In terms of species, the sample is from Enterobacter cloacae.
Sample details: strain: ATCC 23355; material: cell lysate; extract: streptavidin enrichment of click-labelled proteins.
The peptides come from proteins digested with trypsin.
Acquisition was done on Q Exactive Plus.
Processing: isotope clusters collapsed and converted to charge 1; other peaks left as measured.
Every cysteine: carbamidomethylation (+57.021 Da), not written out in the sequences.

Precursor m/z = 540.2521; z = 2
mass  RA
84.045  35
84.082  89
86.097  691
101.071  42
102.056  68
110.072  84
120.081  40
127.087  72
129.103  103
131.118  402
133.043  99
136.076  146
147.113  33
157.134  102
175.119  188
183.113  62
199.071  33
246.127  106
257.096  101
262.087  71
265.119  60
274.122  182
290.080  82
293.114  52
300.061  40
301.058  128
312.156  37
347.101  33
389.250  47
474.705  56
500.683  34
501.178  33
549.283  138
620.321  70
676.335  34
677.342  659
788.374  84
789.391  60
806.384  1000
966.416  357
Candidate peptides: {"LCEGACTLR": "50%", "LCEGACTIR": "50%"}
These differ only by I and L, which have the same mass.
Observed mass: 1078.490 Da
Labelled peaks (first sequence): 175.12: y1, 389.25: y3, 549.28: y4, 620.32: y5, 677.34: y6, 806.38: y7, 966.42: y8, 274.12: b2, 788.37: y7-H2O, 474.71: y8-H2O²⁺, 246.13: a2, 262.09: internal CT, 290.08: internal CE, 347.10: internal CEG, 84.05: immonium E-H2O, 86.10: immonium L/I, 102.06: immonium E, 133.04: immonium C(cam)